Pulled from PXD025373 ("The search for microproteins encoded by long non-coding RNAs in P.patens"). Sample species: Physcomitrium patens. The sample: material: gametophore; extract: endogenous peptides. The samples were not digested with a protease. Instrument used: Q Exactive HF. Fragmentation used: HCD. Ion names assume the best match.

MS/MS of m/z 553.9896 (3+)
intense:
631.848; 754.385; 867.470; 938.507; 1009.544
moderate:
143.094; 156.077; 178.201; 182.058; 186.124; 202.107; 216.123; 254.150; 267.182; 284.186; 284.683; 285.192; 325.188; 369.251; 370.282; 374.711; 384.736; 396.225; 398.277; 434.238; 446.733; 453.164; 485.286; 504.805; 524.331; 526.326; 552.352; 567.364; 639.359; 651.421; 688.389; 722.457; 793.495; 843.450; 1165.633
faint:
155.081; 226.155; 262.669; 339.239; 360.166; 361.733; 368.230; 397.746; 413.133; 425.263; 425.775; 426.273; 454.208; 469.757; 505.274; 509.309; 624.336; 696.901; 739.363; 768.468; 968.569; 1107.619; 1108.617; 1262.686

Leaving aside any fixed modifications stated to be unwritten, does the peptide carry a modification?
No modification to report.

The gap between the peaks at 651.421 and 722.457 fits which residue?
For a gap of 71.036, the match is alanine (A), with residue mass 71.037.

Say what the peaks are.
{"631.848": "y12^2", "754.385": "y6", "1009.544": "y9", "938.507": "y8", "867.470": "y7", "186.124": "b2", "524.331": "y4", "688.389": "y13^2", "398.277": "b4", "285.192": "b3", "639.359": "y5", "793.495": "b9", "267.182": "b3-18", "254.150": "internal-PGV", "651.421": "b7", "370.282": "a4", "156.077": "y1", "722.457": "b8", "552.352": "b6", "434.238": "y7^2", "325.188": "internal-PGVA", "396.225": "internal-PGVAA", "1165.633": "y11", "469.757": "y8^2", "155.081": "internal-PG", "425.263": "y3", "1108.617": "y10", "262.669": "y4^2", "361.733": "b8^2", "505.274": "y9^2", "1262.686": "y12", "509.309": "internal-PGVAAL"}

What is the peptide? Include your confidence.
- GKVLPGVAALDDVRIH: 0.99

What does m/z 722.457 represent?
m/z 722.457 represents b8, namely the first 8 residues (GKVLPGVA), charge 1+.

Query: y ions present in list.
y1, y3, y4, y5, y6, y7, y8, y9, y10, y11, y12 and y13.